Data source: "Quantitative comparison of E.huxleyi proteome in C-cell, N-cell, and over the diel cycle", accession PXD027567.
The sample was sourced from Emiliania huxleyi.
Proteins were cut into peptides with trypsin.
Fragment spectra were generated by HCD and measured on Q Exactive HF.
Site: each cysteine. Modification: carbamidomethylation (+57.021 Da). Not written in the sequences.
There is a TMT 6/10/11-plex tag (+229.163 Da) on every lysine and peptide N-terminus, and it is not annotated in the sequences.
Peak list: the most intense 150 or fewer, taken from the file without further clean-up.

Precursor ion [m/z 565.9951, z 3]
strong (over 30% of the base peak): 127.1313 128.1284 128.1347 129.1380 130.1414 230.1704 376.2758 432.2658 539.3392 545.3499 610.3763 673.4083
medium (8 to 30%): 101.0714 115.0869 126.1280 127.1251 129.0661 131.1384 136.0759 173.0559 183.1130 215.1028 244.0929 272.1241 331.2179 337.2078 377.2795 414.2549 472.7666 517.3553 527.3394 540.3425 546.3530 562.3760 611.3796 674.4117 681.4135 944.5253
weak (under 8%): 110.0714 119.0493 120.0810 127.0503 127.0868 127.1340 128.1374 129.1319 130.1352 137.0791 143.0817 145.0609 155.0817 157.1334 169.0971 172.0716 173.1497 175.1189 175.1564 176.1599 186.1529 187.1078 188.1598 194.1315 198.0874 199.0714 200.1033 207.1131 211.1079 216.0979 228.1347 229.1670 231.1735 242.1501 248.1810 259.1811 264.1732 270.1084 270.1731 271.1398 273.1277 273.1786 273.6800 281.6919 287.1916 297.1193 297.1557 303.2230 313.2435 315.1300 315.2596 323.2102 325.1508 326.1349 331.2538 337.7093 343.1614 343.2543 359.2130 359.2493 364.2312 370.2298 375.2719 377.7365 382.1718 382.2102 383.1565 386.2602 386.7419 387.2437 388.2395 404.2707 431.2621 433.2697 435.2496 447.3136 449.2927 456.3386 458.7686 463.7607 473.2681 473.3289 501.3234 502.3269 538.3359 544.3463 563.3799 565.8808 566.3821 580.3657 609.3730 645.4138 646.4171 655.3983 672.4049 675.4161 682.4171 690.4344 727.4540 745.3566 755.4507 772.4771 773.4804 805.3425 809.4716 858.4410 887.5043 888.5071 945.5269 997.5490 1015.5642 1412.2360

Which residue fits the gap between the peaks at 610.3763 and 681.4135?
For a gap of 71.0372, the match is alanine (A), with residue mass 71.0371.

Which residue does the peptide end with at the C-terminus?
Lysine [K].

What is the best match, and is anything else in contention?
TTLQVDGAAAYK
Certainty: 99%
Alternatives: none found

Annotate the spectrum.
b4 (673.4083) | y1 (376.2758) | y2 (539.3392) | b3 (545.3499) | whole tag (230.1704) | b2 (432.2658) | reporter (130.1414) | y3 (610.3763) | reporter (128.1284) | reporter (129.1380) | reporter (128.1347) | reporter (127.1313) | reporter (127.1251) | VDG internal (272.1241) | imm Y (136.0759) | b4 isotope (674.4117) | reporter (126.1280) | reporter (131.1384) | y4 (681.4135) | VD internal (215.1028) | imm Q (101.0714) | b2-H2O (414.2549) | y2 isotope (540.3425) | b3 isotope (546.3530) | GA internal (129.0661) | DG internal (173.0559) | y1 isotope (377.2795) | b7 (944.5253) | b1 (331.2179) | AA-CO internal (115.0869) | DGA internal (244.0929) | b3-H2O (527.3394) | a3 (517.3553) | y3 isotope (611.3796) | a4 (645.4138) | b2 isotope (433.2697) | b5 (772.4771) | AA internal (143.0817) | reporter (130.1352) | GAA internal (200.1033) | b6 (887.5043) | b7 isotope (945.5269) | y4 isotope (682.4171) | y1-NH3 (359.2493) | a2 (404.2707) | LQ internal (242.1501) | reporter (129.1319) | QVD internal (343.1614) | y2 2+ (270.1731) | b4-H2O (655.3983) | DG-CO internal (145.0609) | b5-NH3 (755.4507) | whole tag isotope (231.1735) | VD-CO internal (187.1078) | y6 (809.4716) | a1 (303.2230) | DGAA internal (315.1300) | imm Y isotope (137.0791) | b4 2nd isotope (675.4161) | a4 isotope (646.4171) | GAAA internal (271.1398) | b8 (1015.5642) | reporter (127.1340) | b5 isotope (773.4804) | VDG internal isotope (273.1277) | QV internal (228.1347) | reporter (128.1374) | b8-H2O (997.5490) | b6 isotope (888.5071)

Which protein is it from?
Mitochondrial carrier protein (EHUX00137_LOCUS28050, A0A7S3SW60), residues 231 to 242; number of other genes with the same peptide: 3.

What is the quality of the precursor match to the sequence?
m/z calculated: 565.9942. Resulting error: +1.5 ppm.

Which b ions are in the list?
b1, b2, b3, b4, b5, b6, b7 and b8.